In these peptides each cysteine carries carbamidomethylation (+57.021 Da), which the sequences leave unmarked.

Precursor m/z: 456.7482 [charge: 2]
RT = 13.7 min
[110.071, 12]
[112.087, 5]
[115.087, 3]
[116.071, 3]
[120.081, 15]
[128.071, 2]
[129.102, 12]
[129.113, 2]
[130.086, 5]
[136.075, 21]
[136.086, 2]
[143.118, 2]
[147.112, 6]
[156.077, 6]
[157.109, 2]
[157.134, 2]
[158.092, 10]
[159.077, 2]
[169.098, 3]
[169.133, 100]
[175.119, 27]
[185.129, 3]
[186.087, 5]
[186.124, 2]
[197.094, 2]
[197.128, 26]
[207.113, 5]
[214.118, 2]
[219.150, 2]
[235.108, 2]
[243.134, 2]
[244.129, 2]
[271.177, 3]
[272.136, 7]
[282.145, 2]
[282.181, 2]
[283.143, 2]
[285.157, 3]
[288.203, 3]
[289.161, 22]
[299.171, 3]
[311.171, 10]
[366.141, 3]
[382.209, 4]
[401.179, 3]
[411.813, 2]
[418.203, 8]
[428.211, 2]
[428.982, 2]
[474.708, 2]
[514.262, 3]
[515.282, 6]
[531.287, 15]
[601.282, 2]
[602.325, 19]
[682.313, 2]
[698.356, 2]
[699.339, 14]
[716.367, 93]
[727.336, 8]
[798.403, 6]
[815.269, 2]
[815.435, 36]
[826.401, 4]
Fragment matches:
- y1 +R, 175.119
- y2 +N, 289.161
- y3 +E, 418.203
- y4 +L, 531.287
- y5 +A, 602.325
- y6 +N, 716.367
- y7 +V, 815.435
- b2 +PV, 197.128
- b3 +N, 311.171
- b4 +A, 382.209
- y1-H2O, 157.109
- y1-NH3, 158.092
- y2-NH3, 272.136
- y3-NH3, 401.179
- y4-NH3, 514.262
- y6-H2O, 698.356
- y6-NH3, 699.339
- y7-NH3, 798.403
- a2, 169.133
- int(AL-CO), 157.134
- int(AL), 185.129
- int(NA), 186.087
- int(VN-CO), 186.124
- int(VN), 214.118
- int(LE), 243.134
- int(VNA), 285.157
- int(NAL), 299.171
- int(NALE), 428.211
- Imm-R-NH3, 112.087
- Imm-R, 129.113
Peptide candidates: {"PVNALENR": "99%"}
Mods: none
Monoisotopic mass: 911.4825 Da
Intensity explained: 74%
Backbone bonds with an ion: 7 of 7
Neutral mass: 911.482 Da
Order taken from the database: none

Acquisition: Proteolysis was carried out with trypsin. MS/MS on Q Exactive, fragmentation by HCD.